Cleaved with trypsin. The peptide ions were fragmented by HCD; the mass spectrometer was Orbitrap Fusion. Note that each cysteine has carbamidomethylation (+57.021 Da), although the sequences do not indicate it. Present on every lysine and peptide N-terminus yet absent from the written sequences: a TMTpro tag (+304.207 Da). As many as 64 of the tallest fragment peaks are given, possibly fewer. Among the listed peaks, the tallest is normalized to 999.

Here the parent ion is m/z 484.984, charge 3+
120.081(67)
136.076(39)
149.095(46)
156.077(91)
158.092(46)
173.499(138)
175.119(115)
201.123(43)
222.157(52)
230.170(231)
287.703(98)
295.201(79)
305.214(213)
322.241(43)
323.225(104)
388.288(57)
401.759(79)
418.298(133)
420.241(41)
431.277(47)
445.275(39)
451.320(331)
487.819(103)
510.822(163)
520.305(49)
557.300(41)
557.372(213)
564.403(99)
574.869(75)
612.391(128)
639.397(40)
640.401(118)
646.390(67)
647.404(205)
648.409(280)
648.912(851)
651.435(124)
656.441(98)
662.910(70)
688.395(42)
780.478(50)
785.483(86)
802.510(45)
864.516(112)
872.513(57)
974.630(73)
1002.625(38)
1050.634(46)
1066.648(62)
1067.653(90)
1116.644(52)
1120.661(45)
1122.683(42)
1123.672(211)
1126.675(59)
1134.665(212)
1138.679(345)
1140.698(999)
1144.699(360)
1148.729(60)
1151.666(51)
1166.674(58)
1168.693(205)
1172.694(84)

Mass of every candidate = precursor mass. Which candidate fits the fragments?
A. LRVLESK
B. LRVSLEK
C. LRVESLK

It's C: LRVESLK.

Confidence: 0.99
Matched peaks: y1 = 451.320, y2 = 564.403, y3 = 651.435, y4 = 780.478, b1 = 418.298, b2++ = 287.703, b4 = 802.510, b4++ = 401.759, b5++ = 445.275, b6 = 1002.625, b2-NH3 = 557.372, b3-NH3 = 656.441, b4-NH3 = 785.483, b5-NH3 = 872.513, a6 = 974.630, intact tag = 305.214